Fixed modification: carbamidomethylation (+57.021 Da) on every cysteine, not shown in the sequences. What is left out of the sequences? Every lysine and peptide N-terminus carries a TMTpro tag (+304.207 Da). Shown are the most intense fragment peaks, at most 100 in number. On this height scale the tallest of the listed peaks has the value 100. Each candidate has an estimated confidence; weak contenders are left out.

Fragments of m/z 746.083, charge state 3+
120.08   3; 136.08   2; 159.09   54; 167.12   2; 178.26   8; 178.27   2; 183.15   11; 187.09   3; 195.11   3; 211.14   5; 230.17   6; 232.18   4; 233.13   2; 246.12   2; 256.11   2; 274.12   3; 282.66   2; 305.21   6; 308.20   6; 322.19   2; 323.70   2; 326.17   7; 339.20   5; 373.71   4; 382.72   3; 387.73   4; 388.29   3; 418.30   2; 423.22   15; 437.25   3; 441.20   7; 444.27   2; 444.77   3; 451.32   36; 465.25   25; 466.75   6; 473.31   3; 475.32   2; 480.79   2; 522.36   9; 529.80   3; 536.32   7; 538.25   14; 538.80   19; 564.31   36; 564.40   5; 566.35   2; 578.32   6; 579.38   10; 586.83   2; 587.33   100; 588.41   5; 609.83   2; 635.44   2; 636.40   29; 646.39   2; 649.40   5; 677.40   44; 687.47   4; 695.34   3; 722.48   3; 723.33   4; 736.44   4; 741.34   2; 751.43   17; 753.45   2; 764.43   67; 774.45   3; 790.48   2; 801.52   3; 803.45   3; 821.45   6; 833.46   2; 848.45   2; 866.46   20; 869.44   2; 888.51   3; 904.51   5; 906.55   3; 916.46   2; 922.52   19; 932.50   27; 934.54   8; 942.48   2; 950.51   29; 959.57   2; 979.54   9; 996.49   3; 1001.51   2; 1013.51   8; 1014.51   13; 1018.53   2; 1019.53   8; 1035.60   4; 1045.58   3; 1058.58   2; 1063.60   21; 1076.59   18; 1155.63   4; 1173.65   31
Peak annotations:
* 451.32 = y1
* 522.36 = y2
* 579.38 = y3
* 636.40 = y4
* 751.43 = y5
* 866.46 = y6
* 979.54 = y7
* 1076.59 = y8
* 538.80 = y8++
* 1173.65 = y9
* 587.33 = y9++
* 465.25 = b1
* 564.31 = b2
* 677.40 = b3
* 764.43 = b4
* 950.51 = b5
* 1063.60 = b6
* 848.45 = y6-H2O
* 1058.58 = y8-H2O
* 529.80 = y8-H2O++
* 1155.63 = y9-H2O
* 578.32 = y9-H2O++
* 932.50 = b5-H2O
* 1045.58 = b6-H2O
* 437.25 = a1
* 536.32 = a2
* 649.40 = a3
* 736.44 = a4
* 922.52 = a5
* 1035.60 = a6
* 167.12 = int. PP-CO
* 183.15 = int. LP-CO
* 195.11 = int. PP
* 211.14 = int. LP
* 246.12 = int. SW-CO
* 256.11 = int. SW-H2O
* 274.12 = int. SW
* 308.20 = int. LPP
* 326.17 = int. PLD
* 423.22 = int. PPLD
* 441.20 = int. PLDD
* 538.25 = int. PPLDD
* 159.09 = imm(W)
* 305.21 = tag ion
Peptide: CVLSWLPPLDDGGAK
Certainty: almost certain
PTMs: only the fixed ones; Formula: C89[13C]14H164N20[15N]4O28S; Monoisotopic mass: 2235.2219 Da; Share of listed intensity explained: 79%; Bond coverage: 14 of 14; Species: Mus musculus; Precursor neutral mass: 2235.227 Da; Order not shown by the fragments: none

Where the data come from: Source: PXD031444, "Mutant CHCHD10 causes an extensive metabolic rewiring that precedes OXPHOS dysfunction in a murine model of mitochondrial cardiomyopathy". The sample was prepared from Mus musculus. Conditions of this sample: material: heart. Proteins were cut into peptides with trypsin. Acquisition: HCD on Orbitrap Fusion Lumos.